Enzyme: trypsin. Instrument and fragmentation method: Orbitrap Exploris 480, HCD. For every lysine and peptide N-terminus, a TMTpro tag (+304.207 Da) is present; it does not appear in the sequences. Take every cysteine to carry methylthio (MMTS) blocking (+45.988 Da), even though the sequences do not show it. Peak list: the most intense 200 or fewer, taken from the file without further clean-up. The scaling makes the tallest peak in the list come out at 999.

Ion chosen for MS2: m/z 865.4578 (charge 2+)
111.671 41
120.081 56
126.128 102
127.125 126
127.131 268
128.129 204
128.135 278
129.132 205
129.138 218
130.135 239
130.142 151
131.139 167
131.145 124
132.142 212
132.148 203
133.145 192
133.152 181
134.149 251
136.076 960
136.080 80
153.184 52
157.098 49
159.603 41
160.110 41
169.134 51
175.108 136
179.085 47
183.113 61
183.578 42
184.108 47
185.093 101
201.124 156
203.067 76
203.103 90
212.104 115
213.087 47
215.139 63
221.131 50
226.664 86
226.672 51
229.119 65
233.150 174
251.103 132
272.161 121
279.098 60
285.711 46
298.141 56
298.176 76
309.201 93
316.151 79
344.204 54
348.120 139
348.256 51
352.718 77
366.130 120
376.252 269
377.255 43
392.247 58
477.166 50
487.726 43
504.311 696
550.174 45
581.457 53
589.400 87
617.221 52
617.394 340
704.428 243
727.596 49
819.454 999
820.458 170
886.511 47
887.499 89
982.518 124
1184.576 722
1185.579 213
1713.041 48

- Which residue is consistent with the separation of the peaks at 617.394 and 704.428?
  Delta = 87.034; match: serine (S) (residue mass 87.032).

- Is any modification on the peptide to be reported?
  The answer is no.

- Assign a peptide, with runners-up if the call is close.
  AQLSDYSDIVTTL
Posterior probability: 0.99
Lower-ranked matches: nothing close

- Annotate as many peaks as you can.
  [(126.128, "tag reporter"), (127.125, "tag reporter"), (127.131, "tag reporter"), (128.129, "tag reporter"), (128.135, "tag reporter"), (129.132, "tag reporter"), (129.138, "tag reporter"), (130.135, "tag reporter"), (130.142, "tag reporter"), (131.139, "tag reporter"), (131.145, "tag reporter"), (132.142, "tag reporter"), (132.148, "tag reporter"), (133.145, "tag reporter"), (133.152, "tag reporter"), (134.149, "tag reporter"), (136.076, "Y immonium"), (175.108, "int. TT-CO"), (183.113, "int. LS-H2O"), (185.093, "int. TT-H2O"), (201.124, "int. LS"), (203.067, "int. SD"), (203.103, "int. TT"), (215.139, "y2-H2O"), (229.119, "int. DI"), (233.150, "y2"), (251.103, "int. YS"), (279.098, "int. DY"), (298.141, "int. LSD-H2O"), (316.151, "int. LSD"), (348.120, "int. SDY-H2O"), (348.256, "a1"), (366.130, "int. SDY"), (376.252, "b1"), (377.255, "b1 13C"), (504.311, "b2"), (589.400, "a3"), (617.394, "b3"), (704.428, "b4"), (819.454, "b5"), (820.458, "b5 13C"), (982.518, "b6"), (1184.576, "b8"), (1185.579, "b8 13C")]